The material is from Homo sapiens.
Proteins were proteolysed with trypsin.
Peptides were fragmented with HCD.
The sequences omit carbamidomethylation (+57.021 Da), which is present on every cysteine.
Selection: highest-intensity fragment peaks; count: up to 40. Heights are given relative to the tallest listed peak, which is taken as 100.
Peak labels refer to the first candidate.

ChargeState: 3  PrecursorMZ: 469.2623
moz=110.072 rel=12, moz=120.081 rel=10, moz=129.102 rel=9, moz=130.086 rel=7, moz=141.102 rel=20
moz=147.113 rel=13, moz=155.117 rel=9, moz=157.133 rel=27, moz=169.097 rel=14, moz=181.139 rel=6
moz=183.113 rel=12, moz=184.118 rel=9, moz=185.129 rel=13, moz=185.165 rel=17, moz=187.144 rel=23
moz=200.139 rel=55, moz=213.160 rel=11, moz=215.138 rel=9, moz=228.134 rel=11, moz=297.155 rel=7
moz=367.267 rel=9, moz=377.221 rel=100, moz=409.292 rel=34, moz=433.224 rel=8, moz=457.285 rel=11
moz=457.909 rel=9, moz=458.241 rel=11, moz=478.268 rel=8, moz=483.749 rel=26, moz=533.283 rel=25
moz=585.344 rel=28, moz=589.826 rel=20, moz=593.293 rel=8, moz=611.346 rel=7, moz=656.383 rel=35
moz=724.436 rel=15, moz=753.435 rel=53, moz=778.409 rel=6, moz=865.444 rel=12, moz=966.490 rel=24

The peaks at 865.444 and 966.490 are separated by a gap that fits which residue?
gap=101.046; residue=threonine (T); residue mass=101.048

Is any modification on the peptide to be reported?
No, none.

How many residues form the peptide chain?
13 residues in total.

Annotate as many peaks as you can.
147.11 y1, 377.22 y3, 478.27 y4, 593.29 y5, 778.41 y7, 865.44 y8, 433.22 y8(2+), 966.49 y9, 483.75 y9(2+), 533.28 y10(2+), 589.83 y11(2+), 228.13 b2, 129.10 y1-18, 130.09 y1-17, 200.14 a2, 185.17 internal-LV-28, 213.16 internal-LV

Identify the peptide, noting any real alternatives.
NLLVTSGKDTMVK, 99%

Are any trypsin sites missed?
The peptide has 1, after K8.

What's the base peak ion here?
mz=377.221; ion=y3; description=the last 3 residues (MVK), charge 1+